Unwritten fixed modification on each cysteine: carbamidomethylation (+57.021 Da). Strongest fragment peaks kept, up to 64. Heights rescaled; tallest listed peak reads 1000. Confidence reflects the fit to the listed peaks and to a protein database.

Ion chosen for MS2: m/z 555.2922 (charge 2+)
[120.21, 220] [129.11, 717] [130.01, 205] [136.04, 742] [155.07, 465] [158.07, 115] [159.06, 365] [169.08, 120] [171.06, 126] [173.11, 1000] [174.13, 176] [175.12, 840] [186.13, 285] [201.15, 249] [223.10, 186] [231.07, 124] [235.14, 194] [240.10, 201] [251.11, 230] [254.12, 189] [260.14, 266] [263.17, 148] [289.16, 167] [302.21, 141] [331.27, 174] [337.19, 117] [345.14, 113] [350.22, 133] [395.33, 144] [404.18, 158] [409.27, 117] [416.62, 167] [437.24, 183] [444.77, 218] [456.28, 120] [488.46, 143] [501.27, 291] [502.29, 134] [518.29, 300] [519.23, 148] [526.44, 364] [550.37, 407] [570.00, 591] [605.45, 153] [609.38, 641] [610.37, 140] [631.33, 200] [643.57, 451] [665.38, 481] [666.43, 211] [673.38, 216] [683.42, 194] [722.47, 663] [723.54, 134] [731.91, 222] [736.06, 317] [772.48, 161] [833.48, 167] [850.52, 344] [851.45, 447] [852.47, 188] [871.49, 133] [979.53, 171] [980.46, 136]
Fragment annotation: 120.21 = immonium F, 129.11 = b2, 175.12 = y1, 260.14 = b3, 409.27 = y3, 501.27 = b5, 609.38 = y5, 610.37 = y5 iso1, 673.38 = a7, 683.42 = b7-H2O, 722.47 = y6, 723.54 = y6 iso1, 833.48 = y7-NH3, 850.52 = y7
Interpretation: AGMQLSLFSR
Confidence: 0.99
Close rivals: none found
Protein: Phosphogluconate dehydratase (edd, A0QP89); Order not shown by the fragments: A1-G2, S6-L7, F8-S9

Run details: The material is from Mycolicibacterium smegmatis. Protein cleavage by trypsin. The mass spectrometer was Orbitrap Fusion. Low-resolution MS/MS; allow 0.5 m/z on fragment masses.